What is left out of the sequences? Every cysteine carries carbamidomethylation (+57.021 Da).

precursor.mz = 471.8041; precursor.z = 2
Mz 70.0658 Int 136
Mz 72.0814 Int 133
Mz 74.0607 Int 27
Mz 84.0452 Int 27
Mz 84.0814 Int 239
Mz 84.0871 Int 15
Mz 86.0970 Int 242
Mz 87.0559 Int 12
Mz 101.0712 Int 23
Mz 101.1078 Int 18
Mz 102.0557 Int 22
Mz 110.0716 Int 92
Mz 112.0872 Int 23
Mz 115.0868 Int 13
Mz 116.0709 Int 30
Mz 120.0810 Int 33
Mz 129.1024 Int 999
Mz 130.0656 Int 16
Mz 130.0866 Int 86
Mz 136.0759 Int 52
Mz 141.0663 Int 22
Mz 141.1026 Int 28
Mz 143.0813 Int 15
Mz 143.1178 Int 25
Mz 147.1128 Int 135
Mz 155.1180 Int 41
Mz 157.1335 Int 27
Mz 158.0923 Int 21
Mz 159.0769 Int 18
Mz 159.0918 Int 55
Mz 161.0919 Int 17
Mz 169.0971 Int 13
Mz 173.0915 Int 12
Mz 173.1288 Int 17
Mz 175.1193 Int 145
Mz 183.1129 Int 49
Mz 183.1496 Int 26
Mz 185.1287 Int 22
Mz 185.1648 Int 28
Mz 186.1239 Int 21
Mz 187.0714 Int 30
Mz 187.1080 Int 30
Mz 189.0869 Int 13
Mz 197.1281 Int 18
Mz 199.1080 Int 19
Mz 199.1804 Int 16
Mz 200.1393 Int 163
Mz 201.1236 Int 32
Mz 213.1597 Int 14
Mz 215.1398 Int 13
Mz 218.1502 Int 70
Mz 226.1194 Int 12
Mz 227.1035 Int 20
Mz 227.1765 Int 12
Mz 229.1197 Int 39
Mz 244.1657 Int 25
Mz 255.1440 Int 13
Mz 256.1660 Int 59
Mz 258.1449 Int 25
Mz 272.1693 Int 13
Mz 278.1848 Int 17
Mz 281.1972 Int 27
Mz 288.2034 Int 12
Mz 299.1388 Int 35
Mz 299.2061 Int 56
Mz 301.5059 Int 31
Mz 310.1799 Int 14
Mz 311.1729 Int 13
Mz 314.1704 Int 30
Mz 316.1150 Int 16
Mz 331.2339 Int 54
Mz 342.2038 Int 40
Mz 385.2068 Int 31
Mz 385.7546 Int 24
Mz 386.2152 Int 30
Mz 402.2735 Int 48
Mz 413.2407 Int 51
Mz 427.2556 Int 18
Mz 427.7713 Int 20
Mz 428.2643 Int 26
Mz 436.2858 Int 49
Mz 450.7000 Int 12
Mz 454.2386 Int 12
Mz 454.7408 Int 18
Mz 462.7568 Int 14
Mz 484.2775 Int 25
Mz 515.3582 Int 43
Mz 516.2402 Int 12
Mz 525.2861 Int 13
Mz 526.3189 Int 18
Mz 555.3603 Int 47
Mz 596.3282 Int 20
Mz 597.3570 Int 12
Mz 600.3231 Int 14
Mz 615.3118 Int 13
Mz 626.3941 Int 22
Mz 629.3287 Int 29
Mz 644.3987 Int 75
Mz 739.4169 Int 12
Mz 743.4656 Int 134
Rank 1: AKVEIALAK
Confidence: 0.99
Calculated mass: 941.5910 Da
Explained intensity: 61%
Cleavages seen: 8 of 8
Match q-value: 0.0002
Protein match: SsrA-binding protein (smpB, A0ABY6I5X4)
Protein positions: 118-126
Taxon: Streptomyces peucetius
Precursor neutral mass: 941.594 Da
Order not shown by the fragments: none
Marked peaks: 72.08 Imm-V, 84.05 Imm-E-18, 84.08 Imm-K-17, 86.10 Imm-L/I, 101.11 Imm-K, 102.06 Imm-E, 129.10 y1-18, 130.09 y1-17, 147.11 y1, 183.11 b2-17, 200.14 b2, 201.12 y2-17, 218.15 y2, 256.17 internal-ALA, 281.20 b3-18, 299.21 b3, 314.17 internal-EIA, 331.23 y3, 342.20 internal-VEI, 402.27 y4, 413.24 internal-VEIA, 427.26 internal-EIAL, 427.77 y8-17(2+), 436.29 y8(2+), 515.36 y5, 626.39 y6-18, 644.40 y6, 743.47 y7

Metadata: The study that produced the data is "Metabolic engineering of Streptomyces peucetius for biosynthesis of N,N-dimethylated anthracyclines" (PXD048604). The sample derives from Streptomyces peucetius subsp. caesius. The sample was digested using trypsin. Fragmentation was carried out by HCD, with Q Exactive HF as the instrument.